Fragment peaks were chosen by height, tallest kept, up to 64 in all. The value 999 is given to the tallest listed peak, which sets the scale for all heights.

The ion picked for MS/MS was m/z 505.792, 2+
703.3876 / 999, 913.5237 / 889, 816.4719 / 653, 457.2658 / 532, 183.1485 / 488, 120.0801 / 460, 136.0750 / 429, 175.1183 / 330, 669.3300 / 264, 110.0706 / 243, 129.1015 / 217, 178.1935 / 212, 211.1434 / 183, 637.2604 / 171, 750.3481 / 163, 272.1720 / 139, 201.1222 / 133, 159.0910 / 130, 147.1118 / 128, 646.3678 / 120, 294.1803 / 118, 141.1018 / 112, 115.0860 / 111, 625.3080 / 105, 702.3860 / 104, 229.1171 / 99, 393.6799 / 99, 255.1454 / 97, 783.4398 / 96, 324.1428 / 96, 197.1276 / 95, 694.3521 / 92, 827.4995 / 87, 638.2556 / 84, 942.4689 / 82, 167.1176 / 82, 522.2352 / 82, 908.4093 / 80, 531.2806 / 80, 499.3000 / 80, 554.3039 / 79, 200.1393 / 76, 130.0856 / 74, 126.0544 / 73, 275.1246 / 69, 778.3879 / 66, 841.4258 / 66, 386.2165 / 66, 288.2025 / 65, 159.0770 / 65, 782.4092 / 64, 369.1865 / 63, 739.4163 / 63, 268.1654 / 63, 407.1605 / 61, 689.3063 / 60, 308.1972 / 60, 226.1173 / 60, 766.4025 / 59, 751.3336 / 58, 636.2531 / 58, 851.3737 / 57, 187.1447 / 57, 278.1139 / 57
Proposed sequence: PPLGFLNPR (prob. 99%)
PTMs: none | Calculated monoisotopic mass: 1009.5709 Da | Cleavages seen: 8 of 8 | From protein: Tripeptidyl-peptidase 1 (TPP1, O14773) | Location: 498-506 | Organism: Homo sapiens
Fragment matches: 175.1183 [y1]; 272.1720 [y2]; 386.2165 [y3]; 499.3000 [y4]; 646.3678 [y5]; 703.3876 [y6]; 816.4719 [y7]; 913.5237 [y8]; 457.2658 [y8^2]; 308.1972 [b3]; 739.4163 [b7]; 255.1454 [y2-NH3]; 369.1865 [y3-NH3]; 167.1176 [a2]; 183.1485 [PL-CO internal]; 211.1434 [PL internal]; 268.1654 [PLG internal]; 120.0801 [Imm-F]

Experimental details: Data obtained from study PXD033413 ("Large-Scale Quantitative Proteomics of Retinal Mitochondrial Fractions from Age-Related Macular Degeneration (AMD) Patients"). Species sampled: Homo sapiens. Conditions of this sample: material: retinal pigment epithelium, organelle-enriched fraction; clinical group: early AMD (Minnesota Grading System stage 2). The digest was prepared with trypsin. For these measurements the instrument was Orbitrap Fusion Lumos.